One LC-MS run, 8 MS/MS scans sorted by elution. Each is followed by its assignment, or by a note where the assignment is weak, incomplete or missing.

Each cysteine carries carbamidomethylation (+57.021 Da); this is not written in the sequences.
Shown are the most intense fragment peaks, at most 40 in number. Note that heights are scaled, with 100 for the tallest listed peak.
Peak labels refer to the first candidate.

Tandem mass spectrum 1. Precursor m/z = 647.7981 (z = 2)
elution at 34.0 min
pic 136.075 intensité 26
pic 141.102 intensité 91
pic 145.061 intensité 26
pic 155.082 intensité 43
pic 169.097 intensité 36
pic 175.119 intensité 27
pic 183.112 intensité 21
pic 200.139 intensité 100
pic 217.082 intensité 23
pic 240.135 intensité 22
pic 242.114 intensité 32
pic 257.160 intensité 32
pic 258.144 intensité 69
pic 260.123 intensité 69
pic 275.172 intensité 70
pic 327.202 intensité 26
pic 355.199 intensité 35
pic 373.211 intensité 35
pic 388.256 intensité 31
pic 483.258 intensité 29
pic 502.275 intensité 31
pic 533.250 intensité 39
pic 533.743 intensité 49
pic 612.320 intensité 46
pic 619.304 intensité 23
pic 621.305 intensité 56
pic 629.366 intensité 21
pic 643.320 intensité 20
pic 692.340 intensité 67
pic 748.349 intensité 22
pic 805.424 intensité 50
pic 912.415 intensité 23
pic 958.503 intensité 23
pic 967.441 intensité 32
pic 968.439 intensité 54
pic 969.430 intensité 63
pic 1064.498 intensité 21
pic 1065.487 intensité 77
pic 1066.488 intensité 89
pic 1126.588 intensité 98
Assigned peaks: y6 (621.305) | y7 (692.340) | y8 (805.424) | b2 (145.061)
Top hit: SGSEELAGCGLSK
How sure: 90%
Mods: only the fixed ones
Error: -4.2 ppm
Explained intensity: 11%
From protein: DNA-3-methyladenine glycosylase II (Rmet_1086, Q1LPF4)
Location: 134-146
Species: Cupriavidus metallidurans

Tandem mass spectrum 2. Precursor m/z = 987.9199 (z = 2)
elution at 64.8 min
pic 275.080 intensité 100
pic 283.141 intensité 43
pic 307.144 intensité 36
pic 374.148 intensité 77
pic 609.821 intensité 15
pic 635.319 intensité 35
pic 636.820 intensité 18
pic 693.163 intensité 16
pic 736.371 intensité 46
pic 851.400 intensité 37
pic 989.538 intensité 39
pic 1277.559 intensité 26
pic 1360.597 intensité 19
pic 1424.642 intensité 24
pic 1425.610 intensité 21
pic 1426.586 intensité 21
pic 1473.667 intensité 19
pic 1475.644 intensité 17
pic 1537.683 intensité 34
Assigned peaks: y2 (307.144) | y6 (635.319) | y7 (736.371) | y8 (851.400) | b2 (275.080) | b3 (374.148) | y14-CH4SO (1537.683)
Top hit: NCVIM(ox)DDM(ox)IDTGGTLCK
How sure: 90%
Mods: oxidation on M5 and oxidation on M8
Error: +2.5 ppm
Explained intensity: 57%
From protein: Ribose-phosphate pyrophosphokinase (prs, Q1LRQ1)
Location: 216-232
Species: Cupriavidus metallidurans

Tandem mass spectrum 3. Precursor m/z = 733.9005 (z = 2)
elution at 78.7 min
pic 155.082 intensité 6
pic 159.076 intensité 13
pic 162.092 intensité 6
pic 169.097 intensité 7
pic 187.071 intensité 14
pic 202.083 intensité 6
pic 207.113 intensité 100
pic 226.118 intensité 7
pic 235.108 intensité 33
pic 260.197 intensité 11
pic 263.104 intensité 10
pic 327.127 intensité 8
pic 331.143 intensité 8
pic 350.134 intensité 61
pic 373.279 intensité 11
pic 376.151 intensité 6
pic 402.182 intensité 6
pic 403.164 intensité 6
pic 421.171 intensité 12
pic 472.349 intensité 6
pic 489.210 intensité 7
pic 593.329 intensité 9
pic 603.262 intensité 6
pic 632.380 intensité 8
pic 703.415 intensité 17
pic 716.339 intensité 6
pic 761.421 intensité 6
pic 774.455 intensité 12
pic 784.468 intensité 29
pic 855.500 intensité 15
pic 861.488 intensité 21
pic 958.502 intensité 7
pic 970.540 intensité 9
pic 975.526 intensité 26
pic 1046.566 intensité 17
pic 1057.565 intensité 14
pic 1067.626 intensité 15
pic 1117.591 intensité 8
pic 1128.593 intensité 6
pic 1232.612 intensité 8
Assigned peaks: y8 (784.468) | y9 (855.500) | y10 (970.540) | y11 (1057.565) | y12 (1128.593)
Top hit: ALGPASDAPGLLAASR
How sure: 90%
Mods: none
Error: -1.7 ppm
Explained intensity: 13%
From protein: Leucyl/phenylalanyl-tRNA--protein transferase (aat, Q1LP24)
Location: 17-32
Species: Cupriavidus metallidurans

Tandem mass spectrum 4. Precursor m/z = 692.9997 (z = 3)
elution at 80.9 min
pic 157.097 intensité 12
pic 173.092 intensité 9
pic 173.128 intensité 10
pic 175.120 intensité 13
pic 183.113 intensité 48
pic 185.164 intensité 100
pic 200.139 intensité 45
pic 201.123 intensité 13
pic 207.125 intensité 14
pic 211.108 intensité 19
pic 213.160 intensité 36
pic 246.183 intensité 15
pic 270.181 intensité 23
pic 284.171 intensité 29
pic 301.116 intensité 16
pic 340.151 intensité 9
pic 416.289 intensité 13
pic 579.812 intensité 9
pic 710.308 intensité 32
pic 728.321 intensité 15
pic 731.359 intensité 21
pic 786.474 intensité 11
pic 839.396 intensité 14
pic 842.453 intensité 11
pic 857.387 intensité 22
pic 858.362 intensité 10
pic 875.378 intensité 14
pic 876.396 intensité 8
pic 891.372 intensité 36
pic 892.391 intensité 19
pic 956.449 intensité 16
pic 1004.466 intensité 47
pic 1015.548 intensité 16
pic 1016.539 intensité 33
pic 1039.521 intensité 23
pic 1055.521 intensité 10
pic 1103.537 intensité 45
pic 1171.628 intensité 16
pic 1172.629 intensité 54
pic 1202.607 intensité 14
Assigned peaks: y2 (284.171) | y6 (731.359) | y7 (891.372) | y8 (1004.466) | y9 (1103.537) | y10 (1202.607) | b8 (728.321) | b9 (875.378) | b2-NH3 (211.108) | b3-NH3 (340.151) | b8-H2O (710.308) | b9-H2O (857.387) | b9-NH3 (858.362) | b10-H2O (956.449) | b11-H2O (1055.521) | a2 (200.139) | int VL-CO (185.164) | int VL (213.160) | int GGAD (301.116)
Top hit: QVEAGGADFVVLCTNTMHK
How sure: 90%
Mods: only the fixed ones
Error: +0.2 ppm
Explained intensity: 58%
From protein: Aspartate racemase (Rmet_4003, Q1LG55)
Location: 70-88
Species: Cupriavidus metallidurans

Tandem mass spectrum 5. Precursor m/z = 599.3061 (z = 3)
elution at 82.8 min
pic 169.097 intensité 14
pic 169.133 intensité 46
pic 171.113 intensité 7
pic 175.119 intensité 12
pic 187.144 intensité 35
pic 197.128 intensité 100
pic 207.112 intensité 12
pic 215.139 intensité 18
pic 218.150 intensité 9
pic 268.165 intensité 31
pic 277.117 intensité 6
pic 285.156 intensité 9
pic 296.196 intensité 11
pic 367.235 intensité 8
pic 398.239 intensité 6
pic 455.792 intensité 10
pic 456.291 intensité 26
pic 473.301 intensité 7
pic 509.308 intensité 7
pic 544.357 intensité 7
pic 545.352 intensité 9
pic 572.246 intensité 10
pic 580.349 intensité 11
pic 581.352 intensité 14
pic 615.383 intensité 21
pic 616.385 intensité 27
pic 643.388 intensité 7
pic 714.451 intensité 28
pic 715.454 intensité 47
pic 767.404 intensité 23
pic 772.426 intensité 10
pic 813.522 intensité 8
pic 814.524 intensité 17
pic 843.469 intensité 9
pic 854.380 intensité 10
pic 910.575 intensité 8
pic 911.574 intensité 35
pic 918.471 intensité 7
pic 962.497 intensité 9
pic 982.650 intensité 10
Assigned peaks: y1 (175.119) | y6 (643.388) | y7 (772.426) | y8 (843.469) | b5 (572.246) | b8 (854.380)
Top hit: HYAEAPANVAEAVINAR
How sure: 90%
Mods: none
Error: -2.7 ppm
Explained intensity: 8%
From protein: Elongation factor G 2 (fusA2, Q1LAN7)
Location: 683-699
Species: Cupriavidus metallidurans

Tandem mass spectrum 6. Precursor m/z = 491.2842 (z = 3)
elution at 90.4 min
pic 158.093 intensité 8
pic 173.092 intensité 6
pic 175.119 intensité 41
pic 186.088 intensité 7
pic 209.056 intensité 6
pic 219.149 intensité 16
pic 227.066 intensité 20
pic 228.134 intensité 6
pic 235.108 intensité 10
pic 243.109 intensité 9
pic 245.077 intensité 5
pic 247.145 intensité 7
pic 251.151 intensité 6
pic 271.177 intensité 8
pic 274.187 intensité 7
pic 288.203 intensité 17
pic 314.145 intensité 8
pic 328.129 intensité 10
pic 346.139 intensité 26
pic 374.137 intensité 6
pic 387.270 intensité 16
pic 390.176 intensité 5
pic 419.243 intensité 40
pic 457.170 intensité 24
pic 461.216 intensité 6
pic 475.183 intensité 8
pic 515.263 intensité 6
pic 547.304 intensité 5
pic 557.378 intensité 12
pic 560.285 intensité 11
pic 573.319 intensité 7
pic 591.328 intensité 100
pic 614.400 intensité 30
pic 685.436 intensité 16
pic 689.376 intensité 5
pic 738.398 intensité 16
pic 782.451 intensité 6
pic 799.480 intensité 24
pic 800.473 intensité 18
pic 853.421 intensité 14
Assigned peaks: y1 (175.119) | y2 (274.187) | y3 (387.270) | y5 (557.378) | y6 (614.400) | y7 (685.436) | y8 (799.480) | b2 (247.145) | b6 (560.285) | y1-NH3 (158.093) | y8-NH3 (782.451) | a2 (219.149) | int AGG (186.088) | int GGI (228.134) | int GGQ (243.109) | int GGQA (314.145) | int FGGQ (390.176)
Top hit: VFGGQAINAGGIIVR
How sure: 99%
Mods: none
Error: +0.1 ppm
Explained intensity: 38%
From protein: Large ribosomal subunit protein bL27 (rpmA, Q1LIP9)
Location: 25-39
Species: Cupriavidus metallidurans

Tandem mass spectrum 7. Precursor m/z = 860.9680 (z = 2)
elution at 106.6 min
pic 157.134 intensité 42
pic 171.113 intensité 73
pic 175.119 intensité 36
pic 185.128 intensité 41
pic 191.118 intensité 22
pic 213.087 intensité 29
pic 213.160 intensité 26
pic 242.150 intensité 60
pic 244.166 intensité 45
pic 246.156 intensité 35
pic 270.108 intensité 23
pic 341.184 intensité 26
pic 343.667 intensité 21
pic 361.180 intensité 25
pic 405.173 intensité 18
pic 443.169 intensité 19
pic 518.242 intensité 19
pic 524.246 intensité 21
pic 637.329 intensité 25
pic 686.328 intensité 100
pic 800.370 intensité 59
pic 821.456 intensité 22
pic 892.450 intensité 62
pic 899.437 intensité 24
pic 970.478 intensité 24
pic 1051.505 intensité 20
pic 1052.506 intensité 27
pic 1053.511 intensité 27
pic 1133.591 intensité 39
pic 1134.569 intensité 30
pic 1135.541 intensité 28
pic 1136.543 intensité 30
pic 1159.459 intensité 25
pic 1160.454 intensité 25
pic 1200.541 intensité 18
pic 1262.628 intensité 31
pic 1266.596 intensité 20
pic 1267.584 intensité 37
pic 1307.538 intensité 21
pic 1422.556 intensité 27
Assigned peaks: y1 (175.119) | y8 (892.450) | y11 (1133.591) | y12 (1262.628) | b2 (213.160)
Top hit: VIFVEGALPGETVAYR
How sure: 90%
Mods: none
Error: +1.1 ppm
Explained intensity: 15%
From protein: 23S rRNA (uracil(1939)-C(5))-methyltransferase RlmD (rlmD, Q1LLI5)
Location: 51-66
Species: Cupriavidus metallidurans

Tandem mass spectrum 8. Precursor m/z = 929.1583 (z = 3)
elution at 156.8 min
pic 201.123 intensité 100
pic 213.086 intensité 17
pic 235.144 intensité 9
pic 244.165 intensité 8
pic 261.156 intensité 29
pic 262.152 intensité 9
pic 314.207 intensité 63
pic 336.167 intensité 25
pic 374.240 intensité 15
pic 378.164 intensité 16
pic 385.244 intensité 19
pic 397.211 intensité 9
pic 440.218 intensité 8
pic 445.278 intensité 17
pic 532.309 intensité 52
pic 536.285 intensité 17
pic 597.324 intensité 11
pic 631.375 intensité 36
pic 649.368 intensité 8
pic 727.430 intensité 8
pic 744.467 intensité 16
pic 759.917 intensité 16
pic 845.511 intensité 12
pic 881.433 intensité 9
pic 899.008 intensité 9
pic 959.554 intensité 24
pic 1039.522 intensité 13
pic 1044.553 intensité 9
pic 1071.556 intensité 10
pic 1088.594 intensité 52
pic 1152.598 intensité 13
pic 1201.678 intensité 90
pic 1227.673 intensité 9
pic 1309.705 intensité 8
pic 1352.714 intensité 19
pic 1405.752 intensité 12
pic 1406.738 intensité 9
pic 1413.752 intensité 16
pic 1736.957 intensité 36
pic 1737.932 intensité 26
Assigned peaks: y2 (244.165) | y19++ (881.433) | y23++ (1044.553)
Top hit: GLLDSVLGGVLGQLGGGQHGEQAGGGLNPK
How sure: 55%
Could also be: another sequence or form (confidence 45%)

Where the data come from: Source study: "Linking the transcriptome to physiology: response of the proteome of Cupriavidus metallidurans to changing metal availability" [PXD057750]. Origin (species): Cupriavidus metallidurans CH34. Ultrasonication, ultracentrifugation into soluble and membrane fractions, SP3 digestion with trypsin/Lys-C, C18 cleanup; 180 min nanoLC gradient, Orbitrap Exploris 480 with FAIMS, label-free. Experimental condition: medium: Tris-buffered mineral salt medium with sodium gluconate. enzyme=trypsin. For these measurements the instrument was Orbitrap Exploris 480 and fragmentation was done by HCD.